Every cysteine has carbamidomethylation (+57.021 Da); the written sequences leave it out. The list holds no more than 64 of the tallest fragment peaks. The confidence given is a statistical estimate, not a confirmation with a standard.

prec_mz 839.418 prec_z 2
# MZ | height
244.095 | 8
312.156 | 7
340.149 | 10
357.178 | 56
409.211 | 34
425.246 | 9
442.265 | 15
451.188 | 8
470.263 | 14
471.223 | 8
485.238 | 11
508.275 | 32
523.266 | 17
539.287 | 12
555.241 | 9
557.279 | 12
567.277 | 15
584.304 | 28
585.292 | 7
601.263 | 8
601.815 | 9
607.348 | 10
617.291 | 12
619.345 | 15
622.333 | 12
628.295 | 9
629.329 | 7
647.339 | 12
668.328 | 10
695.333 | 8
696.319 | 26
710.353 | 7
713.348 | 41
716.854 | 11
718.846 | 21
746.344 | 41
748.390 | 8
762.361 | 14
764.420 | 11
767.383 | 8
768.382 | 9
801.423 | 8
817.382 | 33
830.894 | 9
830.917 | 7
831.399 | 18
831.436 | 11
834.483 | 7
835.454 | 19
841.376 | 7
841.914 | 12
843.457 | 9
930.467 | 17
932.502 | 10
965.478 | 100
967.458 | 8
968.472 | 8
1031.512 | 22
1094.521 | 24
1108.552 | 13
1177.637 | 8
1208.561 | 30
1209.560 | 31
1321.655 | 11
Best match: LDQLNEPTCVVFDK, high
Mods: only the fixed ones
Elemental formula: C73H116N18O25S
Precursor neutral mass: 1676.821 Da
Residues the ladder does not order: L1-Q3, P7-T8, F12-K14
Peak identities:
mz,ion
409.211,y3
508.275,y4
607.348,y5
767.383,y6
965.478,y8
1094.521,y9
1208.561,y10
1321.655,y11
357.178,b3
470.263,b4
584.304,b5
713.348,b6
716.854,y12-17^2
340.149,b3-17
567.277,b5-17
695.333,b6-18
696.319,b6-17
442.265,a4
830.894,precursor-17^2
244.095,DQ internal
471.223,DQLN internal
485.238,QLNE internal
557.279,PTCVV internal
831.399,precursor-17^2 M+1
1209.560,y10 M+1

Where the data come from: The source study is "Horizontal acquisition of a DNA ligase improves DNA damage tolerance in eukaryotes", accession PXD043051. In terms of species, the sample is from Adineta vaga. Recorded for this sample: material: whole animal soluble protein extract. Peptides were produced with trypsin as the protease. The instrument was timsTOF Pro.